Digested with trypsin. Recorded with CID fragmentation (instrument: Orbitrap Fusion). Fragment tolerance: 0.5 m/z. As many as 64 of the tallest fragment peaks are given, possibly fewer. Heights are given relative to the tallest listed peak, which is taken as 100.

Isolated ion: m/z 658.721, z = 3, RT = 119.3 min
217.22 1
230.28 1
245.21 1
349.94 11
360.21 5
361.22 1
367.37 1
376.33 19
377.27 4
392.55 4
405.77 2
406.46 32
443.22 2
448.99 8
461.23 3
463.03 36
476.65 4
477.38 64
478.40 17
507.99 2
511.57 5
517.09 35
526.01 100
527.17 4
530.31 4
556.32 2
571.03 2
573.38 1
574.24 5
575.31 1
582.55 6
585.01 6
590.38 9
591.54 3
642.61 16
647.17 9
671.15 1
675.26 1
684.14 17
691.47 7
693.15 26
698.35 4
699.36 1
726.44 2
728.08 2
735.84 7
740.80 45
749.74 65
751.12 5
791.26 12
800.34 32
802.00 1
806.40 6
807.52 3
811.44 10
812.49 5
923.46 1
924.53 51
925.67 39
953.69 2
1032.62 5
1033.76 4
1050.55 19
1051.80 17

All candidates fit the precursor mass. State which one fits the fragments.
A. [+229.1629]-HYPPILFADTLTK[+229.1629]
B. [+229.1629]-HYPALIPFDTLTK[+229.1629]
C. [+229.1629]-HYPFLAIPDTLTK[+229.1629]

B, i.e. [+229.1629]-HYPALIPFDTLTK[+229.1629]. Matched b and y ions: 12 for A, 23 for B and 12 for C.

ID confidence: firm, 99%
Identified fragments:
349.94: b4^2
376.33: y1
377.27: y1 M+1
406.46: b5^2
463.03: b6^2
477.38: y2 or y6^2
511.57: b7^2
526.01: y7^2
530.31: b2
582.55: y8^2
585.01: b8^2
590.38: y3
591.54: y3 M+1
642.61: b9^2
684.14: b10-18^2
691.47: y4
693.15: b10^2
698.35: b4
699.36: b4 M+1
749.74: b11^2
800.34: b12^2
806.40: y5
807.52: y5 M+1
811.44: b5
812.49: b5 M+1
924.53: b6
925.67: b6 M+1
1032.62: y7-18
1050.55: y7